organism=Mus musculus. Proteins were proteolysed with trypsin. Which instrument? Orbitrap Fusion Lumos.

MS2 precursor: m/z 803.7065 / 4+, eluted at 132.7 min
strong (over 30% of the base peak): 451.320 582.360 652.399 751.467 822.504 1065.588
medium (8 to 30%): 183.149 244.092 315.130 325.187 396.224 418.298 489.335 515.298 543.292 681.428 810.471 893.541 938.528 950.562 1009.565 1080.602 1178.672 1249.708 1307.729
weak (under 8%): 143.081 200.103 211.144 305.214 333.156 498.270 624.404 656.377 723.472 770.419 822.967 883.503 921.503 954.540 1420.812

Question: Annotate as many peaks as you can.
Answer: 143.081 (int AA) | 183.149 (int PI-CO) | 200.103 (int AQ) | 211.144 (int PI) | 244.092 (int AGD) | 305.214 (intact tag) | 315.130 (int AAGD) | 325.187 (int PIN) | 333.156 (int NAF) | 396.224 (int APIN) | 418.298 (b1) | 451.320 (y1) | 489.335 (b2) | 543.292 (int PINAF) | 582.360 (y2) | 624.404 (a3) | 652.399 (b3) | 656.377 (int PINAFI) | 681.428 (y3) | 723.472 (a4) | 751.467 (b4) | 810.471 (y4) | 822.504 (b5) | 893.541 (b6) | 921.503 (y5-NH3) | 938.528 (y5) | 950.562 (b7) | 1009.565 (y6) | 1065.588 (b8) | 1080.602 (y7) | 1178.672 (b9) | 1249.708 (b10) | 1307.729 (y10) | 1420.812 (y11)

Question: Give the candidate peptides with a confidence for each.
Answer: (+304.21)-LAYVAAGDLAPINAFIGGLAAQEVMK(+304.21)
Assignment confidence: 0.99
Also possible: n/a